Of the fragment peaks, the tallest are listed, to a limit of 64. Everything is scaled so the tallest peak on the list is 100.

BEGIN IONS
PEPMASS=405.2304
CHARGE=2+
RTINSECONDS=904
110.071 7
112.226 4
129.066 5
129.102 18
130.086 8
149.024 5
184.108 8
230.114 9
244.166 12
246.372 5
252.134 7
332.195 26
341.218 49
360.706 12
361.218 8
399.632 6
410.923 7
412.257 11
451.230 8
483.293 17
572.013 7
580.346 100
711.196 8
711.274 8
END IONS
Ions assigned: {"y2 +PK": 244.166, "y3 +P": 341.218, "y4 +A": 412.257, "y5 +A": 483.293, "y6 +P": 580.346, "b2 +AG": 129.066, "b3 +T": 230.114, "y1-18": 129.102, "y1-17": 130.086, "y7-18^2": 332.195, "y8-18^2": 360.706, "b6-18": 451.230}
First choice: AGTPAAPPK
Confidence in the match: 99%
Not ruled out: nothing close
Elemental formula: C36H60N10O11 | Calculated monoisotopic mass: 808.4443 Da | Bond coverage: 6 of 8 | Precursor neutral mass: 808.446 Da | Residues the ladder does not order: A1-G2, P8-K9

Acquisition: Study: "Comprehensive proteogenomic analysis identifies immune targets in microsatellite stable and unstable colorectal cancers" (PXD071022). Sample from Homo sapiens. The sample: material: primary tumor tissue (colon); clinical group: gastrointestinal stromal tumor; extract: HLA class I peptides (W6/32 immunoprecipitation). The experiment did not involve protease digestion of the sample. For these measurements the instrument was Orbitrap Ascend.